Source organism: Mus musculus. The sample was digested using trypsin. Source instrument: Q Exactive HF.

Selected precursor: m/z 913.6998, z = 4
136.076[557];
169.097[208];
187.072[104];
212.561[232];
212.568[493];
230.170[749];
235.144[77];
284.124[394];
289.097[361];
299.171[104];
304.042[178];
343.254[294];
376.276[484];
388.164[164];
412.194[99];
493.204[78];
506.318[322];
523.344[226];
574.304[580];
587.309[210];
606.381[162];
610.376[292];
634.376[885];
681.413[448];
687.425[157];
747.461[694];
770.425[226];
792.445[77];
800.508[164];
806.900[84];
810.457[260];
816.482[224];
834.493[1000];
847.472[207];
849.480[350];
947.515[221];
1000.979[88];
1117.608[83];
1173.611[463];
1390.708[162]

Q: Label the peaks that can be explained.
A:
- imm(Y), 136.076
- internal PA, 169.097
- internal AD, 187.072
- cleaved tag, 230.170
- internal PAD, 284.124
- internal C[Carbamidomethyl]Q, 289.097
- internal QVA, 299.171
- b(1), 343.254
- y(1), 376.276
- internal VC[Carbamidomethyl]Q, 388.164
- internal PEHE, 493.204
- b(2), 506.318
- y(2), 523.344
- y(8)^2, 587.309
- a(3), 606.381
- y(3), 610.376
- b(3), 634.376
- y(4), 681.413
- b(4), 747.461
- y(5)-18, 792.445
- y(13)^2, 806.900
- y(5), 810.457
- b(5)-18, 816.482
- b(5), 834.493
- y(6), 947.515
- b(8), 1117.608
- y(8), 1173.611
- b(11), 1390.708

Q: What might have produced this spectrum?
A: [TMT6plex]-LYQLSPADSGEYVC[Carbamidomethyl]QVAGSSHPEHEASFK[TMT6plex]
Match probability: 99%
Runners-up: none